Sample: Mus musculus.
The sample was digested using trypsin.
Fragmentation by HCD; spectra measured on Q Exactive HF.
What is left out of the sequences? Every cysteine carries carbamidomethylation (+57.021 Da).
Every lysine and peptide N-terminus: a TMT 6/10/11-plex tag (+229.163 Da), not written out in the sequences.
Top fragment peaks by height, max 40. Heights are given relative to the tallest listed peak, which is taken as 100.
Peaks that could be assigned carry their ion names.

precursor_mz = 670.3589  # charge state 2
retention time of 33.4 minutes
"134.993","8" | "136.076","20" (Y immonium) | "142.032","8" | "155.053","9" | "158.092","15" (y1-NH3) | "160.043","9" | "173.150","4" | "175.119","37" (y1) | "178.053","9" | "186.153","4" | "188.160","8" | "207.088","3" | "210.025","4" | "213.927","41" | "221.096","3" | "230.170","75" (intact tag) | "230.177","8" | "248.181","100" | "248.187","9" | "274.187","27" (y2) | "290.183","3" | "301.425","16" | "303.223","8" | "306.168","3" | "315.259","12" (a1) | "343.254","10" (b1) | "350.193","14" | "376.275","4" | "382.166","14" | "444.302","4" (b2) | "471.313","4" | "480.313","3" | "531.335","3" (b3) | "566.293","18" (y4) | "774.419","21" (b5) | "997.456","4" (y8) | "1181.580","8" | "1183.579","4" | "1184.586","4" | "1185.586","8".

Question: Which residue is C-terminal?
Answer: Arginine, written R.

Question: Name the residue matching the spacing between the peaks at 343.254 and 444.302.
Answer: A gap of 101.048 fits threonine (T), residue mass 101.048.

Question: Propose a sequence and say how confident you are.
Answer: LTSQDYEVR - confident, 99%